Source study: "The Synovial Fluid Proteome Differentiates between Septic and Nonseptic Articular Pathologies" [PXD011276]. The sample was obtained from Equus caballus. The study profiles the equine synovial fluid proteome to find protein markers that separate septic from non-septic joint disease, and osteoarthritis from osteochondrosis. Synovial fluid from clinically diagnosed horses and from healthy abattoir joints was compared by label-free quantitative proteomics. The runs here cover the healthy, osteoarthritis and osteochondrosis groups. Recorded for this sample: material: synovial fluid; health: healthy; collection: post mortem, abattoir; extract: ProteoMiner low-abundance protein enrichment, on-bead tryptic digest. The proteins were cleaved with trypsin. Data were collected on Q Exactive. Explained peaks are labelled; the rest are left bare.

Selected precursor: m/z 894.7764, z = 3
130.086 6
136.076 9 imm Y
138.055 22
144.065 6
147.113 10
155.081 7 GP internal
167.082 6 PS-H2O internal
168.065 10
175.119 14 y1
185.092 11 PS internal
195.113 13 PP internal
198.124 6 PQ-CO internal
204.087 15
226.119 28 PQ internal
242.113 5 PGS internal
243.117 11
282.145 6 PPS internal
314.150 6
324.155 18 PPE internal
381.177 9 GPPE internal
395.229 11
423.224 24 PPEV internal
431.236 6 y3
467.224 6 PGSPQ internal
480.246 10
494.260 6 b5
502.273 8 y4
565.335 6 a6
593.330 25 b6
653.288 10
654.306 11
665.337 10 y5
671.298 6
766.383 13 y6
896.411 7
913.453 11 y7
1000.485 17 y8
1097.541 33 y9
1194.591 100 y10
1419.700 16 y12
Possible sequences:
- LGPPEVPSSTGPGSPQPPSFTYAQQR	90%
Modifications: none
Precursor error: -0.4 ppm
Explained intensity: 75%
Cleavages seen: 12 of 25
Measured neutral mass: 2681.307 Da